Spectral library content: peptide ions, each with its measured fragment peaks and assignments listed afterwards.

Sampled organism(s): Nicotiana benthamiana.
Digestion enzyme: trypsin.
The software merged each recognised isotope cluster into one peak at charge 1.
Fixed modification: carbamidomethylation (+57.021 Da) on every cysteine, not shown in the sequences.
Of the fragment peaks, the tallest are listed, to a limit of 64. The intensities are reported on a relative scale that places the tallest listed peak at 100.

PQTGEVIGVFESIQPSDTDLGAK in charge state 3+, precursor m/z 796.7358
    101.071 [7] (imm(Q))
    110.071 [10]
    120.081 [31] (imm(F))
    129.102 [7] (y1-H2O)
    136.076 [17]
    147.113 [7] (y1)
    171.149 [6]
    173.128 [5]
    186.124 [9]
    199.144 [5]
    201.123 [5] (y2-NH3)
    214.118 [20]
    235.119 [13]
    263.102 [8]
    277.118 [8]
    312.155 [5]
    346.140 [15]
    355.173 [5]
    370.172 [9]
    388.255 [6] (y4)
    483.256 [10]
    513.229 [7] (b5)
    516.293 [10]
    567.266 [6]
    604.330 [5] (y6)
    612.299 [12] (b6)
    629.376 [10]
    725.383 [13] (b7)
    751.411 [13]
    782.405 [22] (b8)
    806.385 [8] (y8)
    850.460 [6]
    881.473 [36] (b9)
    890.473 [31]
    903.441 [100] (y9)
    922.472 [11]
    930.482 [60]
    970.490 [6]
    971.492 [13]
    1013.488 [11] (y10-H2O)
    1014.473 [20] (y10-NH3)
    1028.541 [13] (b10)
    1031.498 [11] (y10)
    1070.562 [11]
    1075.549 [22]
    1080.515 [5]
    1149.547 [5]
    1163.568 [5]
    1164.594 [11]
    1222.620 [25]
    1226.603 [14] (b12-H2O)
    1230.599 [11]
    1244.614 [5] (b12)
    1265.619 [6]
    1282.567 [5]
    1296.621 [6]
    1359.678 [12]
    1369.671 [8]
    1438.713 [11]
    1456.732 [93]
    1461.651 [6]
    1496.742 [7]
    2387.209 [22]
    2870.341 [11]
Posterior probability: 0.99

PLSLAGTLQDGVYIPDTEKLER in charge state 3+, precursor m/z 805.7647
    101.071 [1] (imm(Q))
    120.081 [2]
    129.102 [2]
    136.076 [19] (imm(Y))
    159.092 [1]
    173.128 [2] (int LS-CO)
    175.119 [4] (y1)
    183.149 [11] (a2)
    185.128 [1] (int LA)
    201.123 [2] (int LS)
    211.144 [6] (b2)
    227.103 [2]
    249.160 [2]
    261.160 [1]
    280.166 [2] (b3-H2O)
    298.176 [5] (b3)
    393.249 [2] (b4-H2O)
    411.260 [3] (b4)
    482.298 [3] (b5)
    527.190 [3]
    545.340 [2] (y4)
    622.355 [3] (b7-H2O)
    640.367 [2] (b7)
    653.344 [1]
    735.440 [2] (b8-H2O)
    751.482 [1]
    753.453 [2] (b8)
    775.431 [6] (y6)
    837.462 [3]
    881.508 [2] (b9)
    890.454 [3] (y7)
    966.506 [3]
    969.494 [2] (y8-H2O)
    970.485 [1] (y8-NH3)
    987.510 [100] (y8)
    996.537 [3] (b10)
    1035.544 [4] (b11-H2O)
    1053.556 [12] (b11)
    1065.576 [3]
    1100.593 [13] (y9)
    1124.633 [1] (a12)
    1134.614 [4] (b12-H2O)
    1152.625 [13] (b12)
    1156.699 [1]
    1179.640 [2]
    1222.577 [3]
    1263.657 [20] (y10)
    1297.675 [2] (b13-H2O)
    1315.689 [5] (b13)
    1326.660 [2]
    1419.746 [6] (y12)
    1424.712 [3]
    1528.761 [2]
    1534.769 [3] (y13)
    1547.791 [3]
    1593.765 [1]
    1610.789 [19]
    1662.830 [4] (y14)
    1876.960 [2] (y16)
    1933.990 [10] (y17)
    2005.016 [9] (y18)
    2118.106 [3] (y19)
    2205.140 [12] (y20)
    2318.221 [2] (y21)
Posterior probability: 0.99

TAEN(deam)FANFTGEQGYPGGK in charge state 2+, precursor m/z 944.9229
    101.071 [4] (imm(Q))
    101.503 [4]
    102.055 [5] (imm(E))
    120.081 [5] (imm(F))
    129.102 [9] (y1-H2O)
    136.076 [4] (imm(Y))
    145.097 [9] (a2)
    147.112 [5] (y1)
    159.076 [5] (int TG)
    173.092 [16] (b2)
    175.119 [12]
    187.071 [10] (int GE)
    201.124 [4]
    212.103 [5] (int PGG)
    261.156 [7] (y3)
    300.156 [6]
    302.134 [5] (b3)
    322.187 [13]
    327.128 [7]
    345.140 [7]
    358.208 [100] (y4)
    365.182 [6]
    369.177 [4]
    387.187 [8]
    435.271 [5]
    440.213 [4]
    445.173 [3]
    512.248 [11]
    516.277 [4]
    521.271 [5] (y5)
    536.235 [4] (a5)
    541.263 [4]
    564.227 [3] (b5)
    578.293 [10] (y6)
    665.302 [3]
    840.396 [4]
    850.364 [4] (y16-NH3++)
    892.414 [17] (y9)
    893.428 [5]
    904.450 [12]
    923.429 [10]
    927.483 [6]
    935.943 [5]
    936.459 [5]
    987.430 [16]
    993.463 [23] (y10)
    1017.535 [7]
    1022.498 [4]
    1073.517 [4]
    1086.492 [3]
    1137.521 [9]
    1140.530 [19] (y11)
    1201.519 [24]
    1237.568 [7]
    1254.571 [17] (y12)
    1265.576 [6]
    1325.611 [26] (y13)
    1329.584 [11]
    1366.640 [11]
    1430.629 [25]
    1501.657 [9]
    1524.704 [5]
    1570.690 [6] (y15-NH3)
    1587.703 [13] (y15)
Posterior probability: 0.95

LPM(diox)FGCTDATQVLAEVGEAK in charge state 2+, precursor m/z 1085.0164
    101.071 [2] (imm(Q))
    120.081 [3] (imm(F))
    129.102 [6] (y1-H2O)
    136.076 [4]
    147.113 [5] (y1)
    159.091 [2]
    175.119 [3]
    183.149 [5] (a2)
    201.122 [2] (y2-NH3)
    211.144 [4] (b2)
    218.150 [5] (y2)
    226.117 [2]
    261.090 [5] (int PM(diox))
    329.181 [2] (y3-H2O)
    374.174 [8] (b3)
    404.213 [11] (y4)
    408.155 [2] (int PM(diox)F)
    465.177 [2] (int PM(diox)FG)
    493.246 [2] (a4)
    503.282 [8] (y5)
    521.239 [3] (b4)
    551.281 [3]
    629.329 [2]
    632.323 [5] (y6)
    703.361 [10] (y7)
    812.412 [2]
    816.446 [11] (y8)
    841.279 [2]
    860.945 [4]
    861.433 [2]
    883.490 [2]
    913.502 [5]
    915.514 [4] (y9)
    954.370 [3] (b8)
    974.465 [2]
    1019.958 [2] (y19-NH3++)
    1025.394 [2]
    1030.504 [2]
    1031.516 [2]
    1043.574 [4] (y10)
    1067.490 [2]
    1077.000 [2]
    1144.619 [5] (y11)
    1175.648 [4]
    1215.662 [4] (y12)
    1216.650 [1]
    1240.478 [2]
    1254.501 [2] (b11)
    1330.684 [6] (y13)
    1353.574 [8] (b12)
    1358.743 [7]
    1431.730 [6] (y14)
    1466.652 [6] (b13)
    1537.686 [4]
    1581.778 [1]
    1591.763 [4] (y15)
    1648.789 [9] (y16)
    1795.855 [4] (y17)
    1796.828 [2]
    2055.932 [36] (y19)
    2150.008 [13]
    2169.013 [100] (prec)
    2221.139 [4]
    2240.021 [2]
Posterior probability: 0.90